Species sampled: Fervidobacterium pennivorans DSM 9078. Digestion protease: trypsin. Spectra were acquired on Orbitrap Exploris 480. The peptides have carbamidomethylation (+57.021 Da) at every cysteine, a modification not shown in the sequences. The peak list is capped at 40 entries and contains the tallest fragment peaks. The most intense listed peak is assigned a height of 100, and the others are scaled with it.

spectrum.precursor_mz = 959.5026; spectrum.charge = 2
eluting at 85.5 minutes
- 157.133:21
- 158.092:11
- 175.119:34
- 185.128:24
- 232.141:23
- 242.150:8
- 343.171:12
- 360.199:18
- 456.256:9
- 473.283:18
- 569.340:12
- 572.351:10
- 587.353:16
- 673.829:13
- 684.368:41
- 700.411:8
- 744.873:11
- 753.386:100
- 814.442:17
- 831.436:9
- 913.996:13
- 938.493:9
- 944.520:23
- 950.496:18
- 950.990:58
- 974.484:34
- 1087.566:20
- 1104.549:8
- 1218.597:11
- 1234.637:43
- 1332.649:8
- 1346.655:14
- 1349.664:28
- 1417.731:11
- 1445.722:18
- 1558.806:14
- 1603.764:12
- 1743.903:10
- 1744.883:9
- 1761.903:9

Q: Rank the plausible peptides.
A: ALIDRDFICNQVLQGR [0.99]

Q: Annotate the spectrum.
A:
| m/z | ion |
|---|---|
| 753.386 | y12²⁺ |
| 950.990 | parent-NH3²⁺ |
| 1234.637 | y10 |
| 684.368 | b6 |
| 974.484 | y8 |
| 175.119 | y1 |
| 1349.664 | y11 |
| 185.128 | b2 |
| 944.520 | b8 |
| 232.141 | y2 |
| 157.133 | a2 |
| 1087.566 | y9 |
| 473.283 | y4 |
| 950.496 | parent-H2O²⁺ |
| 360.199 | y3 |
| 1445.722 | b12 |
| 1558.806 | b13 |
| 1346.655 | b11 |
| 673.829 | b11²⁺ |
| 1603.764 | y13-NH3 |
| 343.171 | y3-NH3 |
| 569.340 | b5 |
| 1218.597 | b10 |
| 158.092 | y1-NH3 |
| 1417.731 | a12 |
| 744.873 | y12-NH3²⁺ |
| 572.351 | y5 |
| 456.256 | y4-NH3 |
| 831.436 | b7 |
| 1104.549 | b9 |
| 242.150 | internal LQ |
| 700.411 | y6 |

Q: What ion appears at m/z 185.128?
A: The peak at m/z 185.128 is assigned to b2, which represents the first 2 residues (AL), charge 1+.

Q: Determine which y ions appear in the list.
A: y1, y2, y3, y4, y5, y6, y8, y9, y10, y11 and y12.